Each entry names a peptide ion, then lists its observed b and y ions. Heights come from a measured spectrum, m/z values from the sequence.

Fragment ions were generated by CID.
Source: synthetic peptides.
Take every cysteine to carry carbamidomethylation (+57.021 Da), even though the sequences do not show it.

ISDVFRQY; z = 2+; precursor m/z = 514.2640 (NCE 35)
182.0812 <23%> <y1>
201.1234 <17%> <b2>
310.1397 <6%> <y2>
316.1503 <25%> <b3>
356.6925 <1%> <y5²⁺>
359.6978 <2%> <b6²⁺>
414.2060 <18%> <y6²⁺>
415.2187 <40%> <b4>
423.7271 <50%> <b7²⁺>
457.7220 <13%> <y7²⁺>
466.2408 <28%> <y3>
562.2871 <10%> <b5>
613.3093 <100%> <y4>
712.3777 <29%> <y5>
718.3882 <15%> <b6>
827.4046 <83%> <y6>
846.4468 <50%> <b7>
914.4366 <28%> <y7>

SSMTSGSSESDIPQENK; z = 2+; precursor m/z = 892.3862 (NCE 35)
390.1983 <1%> <y3>
573.7673 <1%> <y10²⁺>
615.3097 <100%> <y5>
617.2833 <2%> <y11²⁺>
638.2450 <2%> <b7>
689.3101 <2%> <y13²⁺>
725.2770 <1%> <b8>
728.3937 <7%> <y6>
739.8339 <3%> <y14²⁺>
805.3541 <3%> <y15²⁺>
843.4207 <3%> <y7>
848.8702 <5%> <y16²⁺>
854.3196 <3%> <b9>
930.4527 <7%> <y8>
1056.3787 <8%> <b11>
1059.4952 <4%> <y9>
1146.5273 <5%> <y10>
1169.4626 <43%> <b12>
1233.5593 <4%> <y11>
1290.5808 <5%> <y12>
1377.6128 <5%> <y13>
1394.5740 <2%> <b14>
1523.6166 <3%> <b15>
1637.6595 <2%> <b16>

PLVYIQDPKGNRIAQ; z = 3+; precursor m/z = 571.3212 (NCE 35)
211.1441 <8%> <b2>
244.1530 <2%> <y4²⁺>
310.2125 <4%> <b3>
393.7327 <1%> <y7²⁺>
442.2591 <56%> <y8²⁺>
473.2758 <3%> <b4>
487.2987 <2%> <y4>
499.7725 <2%> <y9²⁺>
527.8002 <2%> <b9²⁺>
556.3110 <6%> <b10²⁺>
563.8018 <1%> <y10²⁺>
586.3599 <3%> <b5>
601.3416 <1%> <y5>
620.3439 <8%> <y11²⁺>
658.3631 <7%> <y6>
701.8755 <32%> <y12²⁺>
714.4185 <3%> <b6>
751.4097 <100%> <y13²⁺>
783.4435 <17%> <b14²⁺>
807.9517 <16%> <y14²⁺>
829.4454 <25%> <b7>
883.5108 <6%> <y8>